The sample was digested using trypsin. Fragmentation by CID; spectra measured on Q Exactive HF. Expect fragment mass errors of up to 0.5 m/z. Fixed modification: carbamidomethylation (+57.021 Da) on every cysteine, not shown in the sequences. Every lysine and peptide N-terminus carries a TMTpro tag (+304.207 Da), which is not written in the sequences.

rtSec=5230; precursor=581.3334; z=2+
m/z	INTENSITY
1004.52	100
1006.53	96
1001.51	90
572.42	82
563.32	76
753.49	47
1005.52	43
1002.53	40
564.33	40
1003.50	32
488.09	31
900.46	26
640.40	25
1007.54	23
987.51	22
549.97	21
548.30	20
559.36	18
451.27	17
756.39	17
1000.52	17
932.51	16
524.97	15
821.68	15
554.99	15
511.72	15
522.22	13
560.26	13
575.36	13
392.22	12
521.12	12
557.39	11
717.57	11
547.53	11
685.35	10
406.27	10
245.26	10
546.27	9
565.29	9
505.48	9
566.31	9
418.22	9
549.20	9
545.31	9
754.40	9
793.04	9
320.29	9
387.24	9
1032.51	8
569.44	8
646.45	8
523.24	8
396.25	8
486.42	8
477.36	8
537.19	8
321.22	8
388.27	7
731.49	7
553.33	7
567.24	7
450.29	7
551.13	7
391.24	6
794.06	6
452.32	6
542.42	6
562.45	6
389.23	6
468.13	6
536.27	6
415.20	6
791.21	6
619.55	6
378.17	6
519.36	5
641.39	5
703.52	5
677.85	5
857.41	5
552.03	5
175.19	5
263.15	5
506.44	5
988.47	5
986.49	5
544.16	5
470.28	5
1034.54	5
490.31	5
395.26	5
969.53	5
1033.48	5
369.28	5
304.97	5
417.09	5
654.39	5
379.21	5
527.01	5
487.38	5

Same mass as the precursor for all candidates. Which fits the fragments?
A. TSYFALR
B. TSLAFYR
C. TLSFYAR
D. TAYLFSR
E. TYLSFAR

Selected: D, TAYLFSR.

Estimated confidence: 98%
Ions assigned: 175.19: y1; 378.17: a1; 391.24: y3-18; 392.22: y3-17; 406.27: b1; 477.36: b2; 522.22: y4; 572.42: precursor-18^2; 640.40: b3; 641.39: b3+i; 685.35: y5; 753.49: b4; 754.40: b4+i; 756.39: y6; 900.46: b5; 969.53: b6-18; 987.51: b6; 988.47: b6+i